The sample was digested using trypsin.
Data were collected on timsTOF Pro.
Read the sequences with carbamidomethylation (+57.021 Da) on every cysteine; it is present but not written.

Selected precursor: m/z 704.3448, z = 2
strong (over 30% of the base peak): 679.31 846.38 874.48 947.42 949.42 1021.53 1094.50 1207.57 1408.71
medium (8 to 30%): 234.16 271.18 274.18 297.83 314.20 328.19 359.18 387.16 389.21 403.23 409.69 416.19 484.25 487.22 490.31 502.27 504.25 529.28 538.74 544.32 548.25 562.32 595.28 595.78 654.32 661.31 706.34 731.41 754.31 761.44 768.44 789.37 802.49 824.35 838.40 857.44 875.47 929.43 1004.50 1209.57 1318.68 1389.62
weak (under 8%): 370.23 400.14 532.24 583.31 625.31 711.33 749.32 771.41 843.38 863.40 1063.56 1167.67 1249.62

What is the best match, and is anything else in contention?
TVLFTGEMIYPH
Chance of being right: 0.99

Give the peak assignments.
314.20  b3
416.19  y3
529.28  y4
538.74  y9-H2O++
562.32  b5
595.28  y10-H2O++
789.37  y6
846.38  y7
929.43  y8-H2O
947.42  y8
1094.50  y9
1207.57  y10